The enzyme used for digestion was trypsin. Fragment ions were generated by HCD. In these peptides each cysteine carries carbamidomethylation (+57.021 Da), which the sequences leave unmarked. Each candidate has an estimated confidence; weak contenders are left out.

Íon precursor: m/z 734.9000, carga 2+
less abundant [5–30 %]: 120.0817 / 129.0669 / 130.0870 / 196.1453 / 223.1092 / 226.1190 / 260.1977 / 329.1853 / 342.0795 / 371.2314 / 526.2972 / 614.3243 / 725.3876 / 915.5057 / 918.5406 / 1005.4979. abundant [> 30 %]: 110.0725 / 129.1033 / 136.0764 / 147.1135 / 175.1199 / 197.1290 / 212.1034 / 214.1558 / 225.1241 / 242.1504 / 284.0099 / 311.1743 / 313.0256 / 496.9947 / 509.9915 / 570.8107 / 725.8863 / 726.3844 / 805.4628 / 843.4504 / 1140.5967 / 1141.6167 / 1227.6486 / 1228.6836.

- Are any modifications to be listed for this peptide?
  Modifications to report: none.

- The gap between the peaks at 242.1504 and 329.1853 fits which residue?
  The gap is 87.0349, which matches serine (S), residue mass 87.0320.

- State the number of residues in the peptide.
  12 residues in total.

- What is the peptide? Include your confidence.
  1. QISPQEFIHELK	99%

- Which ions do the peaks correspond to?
  H immonium = 110.0725 | F immonium = 120.0817 | y1-18 = 129.1033 | y1-17 = 130.0870 | y1 = 147.1135 | a2 = 214.1558 | b2-17 = 225.1241 | int. PQ = 226.1190 | b2 = 242.1504 | y2 = 260.1977 | b3-18 = 311.1743 | b3 = 329.1853 | y3-18 = 371.2314 | y4 = 526.2972 | y9(2+) = 570.8107 | y10(2+) = 614.3243 | prec-18(2+) = 725.8863 | prec-17(2+) = 726.3844 | y7 = 915.5057 | y9 = 1140.5967 | y10 = 1227.6486

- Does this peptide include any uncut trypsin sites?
  Zero missed sites.